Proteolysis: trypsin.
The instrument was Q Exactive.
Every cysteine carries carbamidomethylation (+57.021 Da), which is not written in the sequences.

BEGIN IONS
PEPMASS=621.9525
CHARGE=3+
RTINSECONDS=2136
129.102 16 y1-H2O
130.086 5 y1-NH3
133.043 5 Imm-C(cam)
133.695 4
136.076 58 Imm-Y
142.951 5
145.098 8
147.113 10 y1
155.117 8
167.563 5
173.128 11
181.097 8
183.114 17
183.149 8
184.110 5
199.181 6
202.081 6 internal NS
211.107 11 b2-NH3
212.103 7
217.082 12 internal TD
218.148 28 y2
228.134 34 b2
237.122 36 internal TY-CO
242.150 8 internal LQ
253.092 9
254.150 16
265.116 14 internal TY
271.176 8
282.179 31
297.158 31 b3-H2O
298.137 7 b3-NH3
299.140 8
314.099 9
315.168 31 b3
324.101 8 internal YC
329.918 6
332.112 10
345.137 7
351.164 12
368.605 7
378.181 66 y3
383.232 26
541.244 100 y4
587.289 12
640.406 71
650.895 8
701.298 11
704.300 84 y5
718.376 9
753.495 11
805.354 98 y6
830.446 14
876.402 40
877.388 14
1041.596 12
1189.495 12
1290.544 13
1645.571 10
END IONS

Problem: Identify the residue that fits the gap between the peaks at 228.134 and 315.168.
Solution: Gap: 87.034 | Match: serine (S) | Residue mass: 87.032

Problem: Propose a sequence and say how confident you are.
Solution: LNSLQTDDTATYYCAK
Conf.: 99%
Alternative assignments: none